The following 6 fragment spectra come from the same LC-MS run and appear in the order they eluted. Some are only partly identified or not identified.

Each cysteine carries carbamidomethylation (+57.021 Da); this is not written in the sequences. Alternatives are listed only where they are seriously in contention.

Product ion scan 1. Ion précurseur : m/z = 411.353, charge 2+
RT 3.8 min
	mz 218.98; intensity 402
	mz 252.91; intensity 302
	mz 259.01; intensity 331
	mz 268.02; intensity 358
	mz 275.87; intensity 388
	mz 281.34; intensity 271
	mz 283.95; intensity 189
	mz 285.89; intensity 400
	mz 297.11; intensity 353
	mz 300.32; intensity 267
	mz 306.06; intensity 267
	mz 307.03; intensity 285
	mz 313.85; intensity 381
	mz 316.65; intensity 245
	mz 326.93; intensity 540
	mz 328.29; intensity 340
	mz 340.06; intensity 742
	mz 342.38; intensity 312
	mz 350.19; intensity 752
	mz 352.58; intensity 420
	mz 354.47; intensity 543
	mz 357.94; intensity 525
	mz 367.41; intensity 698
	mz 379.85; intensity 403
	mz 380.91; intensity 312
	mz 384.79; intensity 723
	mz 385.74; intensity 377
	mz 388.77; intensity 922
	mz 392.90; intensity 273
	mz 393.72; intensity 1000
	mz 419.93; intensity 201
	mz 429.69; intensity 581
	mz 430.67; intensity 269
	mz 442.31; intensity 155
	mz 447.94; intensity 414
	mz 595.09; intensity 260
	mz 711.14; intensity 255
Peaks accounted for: -
Match: no confident match

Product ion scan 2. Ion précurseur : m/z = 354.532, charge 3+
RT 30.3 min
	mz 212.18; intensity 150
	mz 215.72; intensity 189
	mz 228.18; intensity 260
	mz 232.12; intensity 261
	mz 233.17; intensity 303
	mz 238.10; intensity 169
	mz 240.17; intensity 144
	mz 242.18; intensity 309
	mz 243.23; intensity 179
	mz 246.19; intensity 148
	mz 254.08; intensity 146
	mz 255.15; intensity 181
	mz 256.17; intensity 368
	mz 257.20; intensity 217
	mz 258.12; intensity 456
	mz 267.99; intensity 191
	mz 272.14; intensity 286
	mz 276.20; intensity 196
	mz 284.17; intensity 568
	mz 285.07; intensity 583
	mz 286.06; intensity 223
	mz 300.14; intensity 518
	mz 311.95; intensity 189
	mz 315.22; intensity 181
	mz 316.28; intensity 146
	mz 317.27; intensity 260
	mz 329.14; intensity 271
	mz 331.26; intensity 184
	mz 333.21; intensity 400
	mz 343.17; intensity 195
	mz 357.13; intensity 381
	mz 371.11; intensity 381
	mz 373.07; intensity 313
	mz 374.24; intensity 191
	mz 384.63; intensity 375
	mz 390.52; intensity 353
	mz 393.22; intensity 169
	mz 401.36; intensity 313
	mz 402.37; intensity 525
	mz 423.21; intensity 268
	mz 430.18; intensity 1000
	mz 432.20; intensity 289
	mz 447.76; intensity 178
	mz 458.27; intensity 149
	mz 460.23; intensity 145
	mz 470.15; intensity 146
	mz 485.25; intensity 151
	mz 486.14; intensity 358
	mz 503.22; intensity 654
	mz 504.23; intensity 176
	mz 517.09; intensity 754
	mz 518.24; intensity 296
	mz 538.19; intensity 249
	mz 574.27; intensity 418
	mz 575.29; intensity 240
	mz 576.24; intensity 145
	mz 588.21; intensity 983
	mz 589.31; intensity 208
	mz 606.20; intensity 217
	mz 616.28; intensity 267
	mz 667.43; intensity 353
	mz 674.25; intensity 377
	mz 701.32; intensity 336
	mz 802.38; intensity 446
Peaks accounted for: -
Match: no peptide assigned

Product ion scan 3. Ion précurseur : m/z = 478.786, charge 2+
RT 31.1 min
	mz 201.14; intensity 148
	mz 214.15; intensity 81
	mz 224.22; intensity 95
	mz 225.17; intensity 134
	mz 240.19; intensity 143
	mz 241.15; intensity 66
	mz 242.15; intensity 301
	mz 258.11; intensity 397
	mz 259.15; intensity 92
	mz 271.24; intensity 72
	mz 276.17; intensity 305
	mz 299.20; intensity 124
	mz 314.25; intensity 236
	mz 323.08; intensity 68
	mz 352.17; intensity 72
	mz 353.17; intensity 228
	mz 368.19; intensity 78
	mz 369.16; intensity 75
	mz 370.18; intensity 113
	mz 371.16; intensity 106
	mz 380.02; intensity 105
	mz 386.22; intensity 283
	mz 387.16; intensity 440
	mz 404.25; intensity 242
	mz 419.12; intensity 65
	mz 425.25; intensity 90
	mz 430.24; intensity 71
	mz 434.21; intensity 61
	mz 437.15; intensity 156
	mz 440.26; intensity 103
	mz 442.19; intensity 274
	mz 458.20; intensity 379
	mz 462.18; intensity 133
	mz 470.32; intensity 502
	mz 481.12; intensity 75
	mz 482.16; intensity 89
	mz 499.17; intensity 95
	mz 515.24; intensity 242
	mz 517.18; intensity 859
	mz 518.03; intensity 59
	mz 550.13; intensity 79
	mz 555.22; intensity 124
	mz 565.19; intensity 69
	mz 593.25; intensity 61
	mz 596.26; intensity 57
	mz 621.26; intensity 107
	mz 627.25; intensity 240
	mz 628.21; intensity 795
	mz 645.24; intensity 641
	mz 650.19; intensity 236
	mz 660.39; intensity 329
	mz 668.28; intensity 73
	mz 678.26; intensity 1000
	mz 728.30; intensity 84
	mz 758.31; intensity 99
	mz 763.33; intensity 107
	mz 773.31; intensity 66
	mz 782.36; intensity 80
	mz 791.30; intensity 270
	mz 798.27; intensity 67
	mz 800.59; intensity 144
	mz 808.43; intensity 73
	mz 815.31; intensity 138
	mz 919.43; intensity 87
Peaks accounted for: 515.24 (y4), 258.11 (y4++), 800.59 (y7), 214.15 (b2), 442.19 (b4), 555.22 (b5), 668.28 (b6), 271.24 (y2-H2O), 425.25 (b4-NH3), 299.20 (a3)
Match: RGLDILNR [75%]

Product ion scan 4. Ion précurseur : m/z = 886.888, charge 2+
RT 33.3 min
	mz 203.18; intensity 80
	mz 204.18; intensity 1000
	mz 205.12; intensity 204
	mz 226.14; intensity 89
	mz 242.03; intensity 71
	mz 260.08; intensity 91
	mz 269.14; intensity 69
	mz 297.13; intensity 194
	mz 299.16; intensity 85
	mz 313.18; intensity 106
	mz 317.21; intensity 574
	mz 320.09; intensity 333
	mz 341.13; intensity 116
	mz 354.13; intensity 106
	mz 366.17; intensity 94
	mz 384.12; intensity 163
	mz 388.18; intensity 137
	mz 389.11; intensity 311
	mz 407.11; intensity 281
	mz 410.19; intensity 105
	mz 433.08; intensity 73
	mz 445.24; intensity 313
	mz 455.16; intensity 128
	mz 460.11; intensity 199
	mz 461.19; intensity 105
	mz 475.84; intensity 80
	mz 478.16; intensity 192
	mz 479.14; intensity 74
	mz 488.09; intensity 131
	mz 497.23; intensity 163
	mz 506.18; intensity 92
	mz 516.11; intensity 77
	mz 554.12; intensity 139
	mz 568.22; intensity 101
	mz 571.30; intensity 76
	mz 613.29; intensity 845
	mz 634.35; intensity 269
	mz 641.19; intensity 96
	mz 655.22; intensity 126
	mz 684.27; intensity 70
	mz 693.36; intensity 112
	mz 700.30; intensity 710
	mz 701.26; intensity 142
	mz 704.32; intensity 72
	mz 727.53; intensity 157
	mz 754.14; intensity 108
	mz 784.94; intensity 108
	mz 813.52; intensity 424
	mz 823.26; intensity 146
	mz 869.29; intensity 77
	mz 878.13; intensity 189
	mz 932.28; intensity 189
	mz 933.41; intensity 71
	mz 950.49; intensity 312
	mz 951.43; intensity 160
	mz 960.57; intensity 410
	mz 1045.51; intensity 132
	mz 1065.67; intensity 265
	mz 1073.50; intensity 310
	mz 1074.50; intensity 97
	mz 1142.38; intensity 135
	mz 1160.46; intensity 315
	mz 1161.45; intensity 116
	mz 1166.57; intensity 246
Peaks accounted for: -
Match: not identified

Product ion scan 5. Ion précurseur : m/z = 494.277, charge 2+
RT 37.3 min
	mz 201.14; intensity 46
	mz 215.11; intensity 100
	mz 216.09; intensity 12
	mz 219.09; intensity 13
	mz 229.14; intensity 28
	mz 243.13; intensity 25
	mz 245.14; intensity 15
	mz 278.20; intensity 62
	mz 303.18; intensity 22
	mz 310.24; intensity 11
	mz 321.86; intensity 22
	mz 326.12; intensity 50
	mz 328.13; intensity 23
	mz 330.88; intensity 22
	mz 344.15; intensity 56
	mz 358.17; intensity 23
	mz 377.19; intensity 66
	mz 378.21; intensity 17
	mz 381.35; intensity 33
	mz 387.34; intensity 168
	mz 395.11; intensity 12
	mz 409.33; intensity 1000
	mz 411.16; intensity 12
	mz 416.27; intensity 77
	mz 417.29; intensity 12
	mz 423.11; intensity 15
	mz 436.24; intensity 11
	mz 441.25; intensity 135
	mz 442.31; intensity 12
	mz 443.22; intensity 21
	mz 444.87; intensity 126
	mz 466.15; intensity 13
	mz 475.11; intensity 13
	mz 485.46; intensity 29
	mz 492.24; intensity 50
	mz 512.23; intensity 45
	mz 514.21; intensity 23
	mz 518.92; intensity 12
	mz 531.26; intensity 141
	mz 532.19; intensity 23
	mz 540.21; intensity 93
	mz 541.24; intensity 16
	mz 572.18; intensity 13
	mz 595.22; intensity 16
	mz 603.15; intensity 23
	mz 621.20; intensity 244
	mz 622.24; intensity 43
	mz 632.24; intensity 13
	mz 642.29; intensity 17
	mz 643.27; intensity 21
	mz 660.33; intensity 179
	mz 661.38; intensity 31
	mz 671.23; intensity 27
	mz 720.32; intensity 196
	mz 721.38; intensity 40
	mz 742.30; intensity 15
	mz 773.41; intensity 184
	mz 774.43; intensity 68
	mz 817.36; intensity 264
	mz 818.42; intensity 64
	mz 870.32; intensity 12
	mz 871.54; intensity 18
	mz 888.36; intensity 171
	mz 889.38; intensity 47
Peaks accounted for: 303.18 (y2), 416.27 (y3), 531.26 (y4), 660.33 (y5), 773.41 (y6), 387.34 (y6++), 215.11 (b2), 328.13 (b3), 514.21 (y4-NH3), 643.27 (y5-NH3), 417.29 (y3 M+1), 532.19 (y4 M+1), 661.38 (y5 M+1), 774.43 (y6 M+1)
Match: DVLEDLKR [80%]

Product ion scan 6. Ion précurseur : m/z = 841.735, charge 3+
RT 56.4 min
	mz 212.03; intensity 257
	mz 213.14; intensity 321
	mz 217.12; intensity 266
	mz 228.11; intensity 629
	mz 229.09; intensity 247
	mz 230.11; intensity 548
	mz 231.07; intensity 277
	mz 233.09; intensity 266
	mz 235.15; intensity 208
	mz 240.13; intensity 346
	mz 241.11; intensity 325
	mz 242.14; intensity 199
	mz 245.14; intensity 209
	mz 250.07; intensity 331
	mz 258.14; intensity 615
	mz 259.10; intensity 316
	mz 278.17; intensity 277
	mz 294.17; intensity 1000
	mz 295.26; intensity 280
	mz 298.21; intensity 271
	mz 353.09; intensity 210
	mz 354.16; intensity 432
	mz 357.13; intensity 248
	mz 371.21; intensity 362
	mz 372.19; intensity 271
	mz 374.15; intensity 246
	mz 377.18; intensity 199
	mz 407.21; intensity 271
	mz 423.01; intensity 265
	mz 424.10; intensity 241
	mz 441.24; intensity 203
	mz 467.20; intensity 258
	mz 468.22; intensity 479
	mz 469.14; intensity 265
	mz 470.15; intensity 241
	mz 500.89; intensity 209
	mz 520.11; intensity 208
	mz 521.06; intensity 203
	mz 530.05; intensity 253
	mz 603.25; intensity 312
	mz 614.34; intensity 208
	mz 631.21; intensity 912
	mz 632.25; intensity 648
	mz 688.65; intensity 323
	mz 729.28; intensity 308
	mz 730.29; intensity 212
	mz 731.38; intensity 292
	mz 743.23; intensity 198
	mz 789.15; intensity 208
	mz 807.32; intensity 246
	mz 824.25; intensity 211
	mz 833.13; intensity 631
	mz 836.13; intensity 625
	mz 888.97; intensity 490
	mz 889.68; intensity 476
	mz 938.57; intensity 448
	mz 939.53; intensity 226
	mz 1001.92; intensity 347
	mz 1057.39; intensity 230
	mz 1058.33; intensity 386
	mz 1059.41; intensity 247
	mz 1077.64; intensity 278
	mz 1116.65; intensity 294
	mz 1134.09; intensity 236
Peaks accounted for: -
Match: no reliable match

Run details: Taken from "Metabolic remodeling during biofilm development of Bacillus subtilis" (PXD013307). The sample was obtained from Bacillus subtilis subsp. subtilis NCIB 3610 = ATCC 6051 = DSM 10. Experimental condition: strain: NCIB 3610; material: pellicle biofilm cells; time: 28 h. Proteins were digested with trypsin. The peptide ions were fragmented by HCD. Expect fragment mass errors of up to 0.5 m/z.